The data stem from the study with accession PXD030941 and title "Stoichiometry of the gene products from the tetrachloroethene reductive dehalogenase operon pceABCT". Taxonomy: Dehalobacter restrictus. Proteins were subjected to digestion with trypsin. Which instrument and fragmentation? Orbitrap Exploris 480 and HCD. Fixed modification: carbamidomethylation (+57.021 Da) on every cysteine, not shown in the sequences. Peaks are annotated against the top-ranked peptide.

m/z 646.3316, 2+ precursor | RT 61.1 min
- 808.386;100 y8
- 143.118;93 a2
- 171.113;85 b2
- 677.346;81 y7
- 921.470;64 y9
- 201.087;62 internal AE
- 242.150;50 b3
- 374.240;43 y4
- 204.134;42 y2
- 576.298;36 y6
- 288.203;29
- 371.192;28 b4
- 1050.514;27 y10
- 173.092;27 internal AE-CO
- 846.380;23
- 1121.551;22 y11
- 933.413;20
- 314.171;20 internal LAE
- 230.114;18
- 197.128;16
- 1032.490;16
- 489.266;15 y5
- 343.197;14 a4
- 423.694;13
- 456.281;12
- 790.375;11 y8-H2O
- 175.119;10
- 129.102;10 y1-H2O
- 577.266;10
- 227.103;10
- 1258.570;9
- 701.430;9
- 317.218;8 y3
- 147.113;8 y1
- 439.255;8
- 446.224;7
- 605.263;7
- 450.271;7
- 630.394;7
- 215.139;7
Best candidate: GLAELMTSDGIGK
Est. probability: 0.99
PTMs: none
Theoretical neutral mass: 1290.6490 Da
Precursor mass error: -0.2 ppm
Intensity explained: 78%
Bond coverage: 11 of 12
Protein: Succinyl-CoA synthetase subunit beta (GQ588_06370, A0A857DJE4)
Residues: 376-388
Species: Dehalobacter restrictus
Neutral mass: 1290.649 Da